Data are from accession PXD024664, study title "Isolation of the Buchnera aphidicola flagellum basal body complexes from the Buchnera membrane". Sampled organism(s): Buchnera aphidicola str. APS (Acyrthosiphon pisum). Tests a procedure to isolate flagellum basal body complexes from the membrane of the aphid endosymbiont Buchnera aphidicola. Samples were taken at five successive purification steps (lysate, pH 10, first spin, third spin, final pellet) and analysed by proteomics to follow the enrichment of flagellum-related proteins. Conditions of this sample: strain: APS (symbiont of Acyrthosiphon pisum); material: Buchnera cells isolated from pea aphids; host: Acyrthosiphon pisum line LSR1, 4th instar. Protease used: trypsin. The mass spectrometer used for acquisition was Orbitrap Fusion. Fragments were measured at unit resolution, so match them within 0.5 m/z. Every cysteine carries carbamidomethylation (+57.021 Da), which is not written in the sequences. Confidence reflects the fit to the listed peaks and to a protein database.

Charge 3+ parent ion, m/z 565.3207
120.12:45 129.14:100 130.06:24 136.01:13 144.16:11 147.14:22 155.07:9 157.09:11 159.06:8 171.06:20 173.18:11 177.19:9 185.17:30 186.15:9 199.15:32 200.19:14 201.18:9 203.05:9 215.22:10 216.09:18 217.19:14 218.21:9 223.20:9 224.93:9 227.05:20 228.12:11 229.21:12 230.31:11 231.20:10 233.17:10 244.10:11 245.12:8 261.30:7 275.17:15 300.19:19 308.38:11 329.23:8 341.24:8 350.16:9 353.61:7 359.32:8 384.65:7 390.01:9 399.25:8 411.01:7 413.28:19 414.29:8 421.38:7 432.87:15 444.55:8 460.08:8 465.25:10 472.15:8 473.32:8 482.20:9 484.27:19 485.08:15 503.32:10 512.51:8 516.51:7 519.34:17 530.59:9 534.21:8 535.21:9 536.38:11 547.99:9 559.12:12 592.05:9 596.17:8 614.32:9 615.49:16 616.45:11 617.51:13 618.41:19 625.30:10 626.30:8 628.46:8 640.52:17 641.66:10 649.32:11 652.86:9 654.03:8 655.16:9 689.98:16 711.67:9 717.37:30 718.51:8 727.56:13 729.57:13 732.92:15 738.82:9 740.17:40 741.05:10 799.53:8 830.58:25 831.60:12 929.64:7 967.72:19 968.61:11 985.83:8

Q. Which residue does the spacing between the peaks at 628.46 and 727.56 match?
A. The observed gap, 99.10, agrees with the residue mass of valine (V), 99.07.

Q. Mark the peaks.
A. 147.14 -> y1+, 275.17 -> y3+, 503.32 -> y5+, 618.41 -> y6+, 717.37 -> y7+, 359.32 -> y7++, 830.58 -> y8+, 484.27 -> y9++, 534.21 -> y10++, 655.16 -> y12++, 711.67 -> y13++, 740.17 -> y14++, 216.09 -> b2+, 628.46 -> b6+, 727.56 -> b7+, 432.87 -> b8++, 652.86 -> b12++, 129.14 -> y1-H2O+, 199.15 -> b2-NH3+, 718.51 -> y7+ 13C, 831.60 -> y8+ 13C

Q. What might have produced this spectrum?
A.
1. SKGIEIVHLVDLDGAK | 0.99

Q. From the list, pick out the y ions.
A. y1, y3, y5, y6, y7, y8, y9, y10, y12, y13 and y14.

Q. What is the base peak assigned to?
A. What appears at m/z 129.14 is y1-H2O+, namely the last residue (K), charge 1+ after loss of water.

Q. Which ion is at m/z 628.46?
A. m/z: 628.46 | Ion: b6+ | Description: the first 6 residues (SKGIEI), charge 1+

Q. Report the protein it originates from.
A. 1-(5-phosphoribosyl)-5-[(5-phosphoribosylamino)methylideneamino] imidazole-4-carboxamide isomerase (hisA, P57205), residues 40 to 55.